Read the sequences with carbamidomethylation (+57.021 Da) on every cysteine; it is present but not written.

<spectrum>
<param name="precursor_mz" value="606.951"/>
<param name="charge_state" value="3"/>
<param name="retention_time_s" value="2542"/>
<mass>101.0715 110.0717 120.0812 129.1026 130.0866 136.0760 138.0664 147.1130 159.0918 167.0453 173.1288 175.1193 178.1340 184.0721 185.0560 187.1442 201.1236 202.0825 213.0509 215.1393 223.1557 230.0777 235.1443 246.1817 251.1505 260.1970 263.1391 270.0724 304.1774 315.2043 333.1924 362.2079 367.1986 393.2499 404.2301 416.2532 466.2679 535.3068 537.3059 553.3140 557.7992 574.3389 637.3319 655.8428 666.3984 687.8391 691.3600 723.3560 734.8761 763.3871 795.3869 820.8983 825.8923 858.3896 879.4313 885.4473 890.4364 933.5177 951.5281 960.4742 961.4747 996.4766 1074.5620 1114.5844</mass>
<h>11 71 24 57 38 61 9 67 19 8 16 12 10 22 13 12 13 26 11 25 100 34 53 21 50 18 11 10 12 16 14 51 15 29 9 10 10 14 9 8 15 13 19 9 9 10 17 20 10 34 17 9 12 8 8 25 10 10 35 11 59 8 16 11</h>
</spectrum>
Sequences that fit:
1) NDGSAERPYFM(ox)SSTLK, fairly confident, 90%
PTMs: oxidation on M11; Formula: C77H119N21O28S; Backbone bonds with an ion: 6 of 15; From protein: Choline transporter-like protein 2 (SLC44A2, Q8IWA5); Residues: 678-693; Taxon: Homo sapiens; Observed mass: 1817.831 Da; Stretches of unproven order: N1-D2, G3-S4, E6-M11, S12-T14
Peak identities: 120.0812: imm F; 129.1026: y1-H2O; 130.0866: y1-NH3; 136.0760: imm Y; 147.1130: y1; 202.0825: a2; 213.0509: b2-NH3; 230.0777: b2; 260.1970: y2; 270.0724: b3-NH3; 535.3068: y5; 655.8428: y11-CH4SO(2+); 687.8391: y11(2+); 691.3600: y12-CH4SO(2+); 723.3560: y12(2+); 763.3871: y14-CH4SO(2+); 795.3869: y14(2+)

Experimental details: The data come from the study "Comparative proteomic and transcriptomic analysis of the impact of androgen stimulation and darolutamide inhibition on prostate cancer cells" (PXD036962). Species of origin: Homo sapiens. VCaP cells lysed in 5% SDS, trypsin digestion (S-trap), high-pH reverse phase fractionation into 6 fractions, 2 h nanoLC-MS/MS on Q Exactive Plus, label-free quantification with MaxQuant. Protease used: trypsin. Instrument and fragmentation method: Q Exactive Plus, HCD.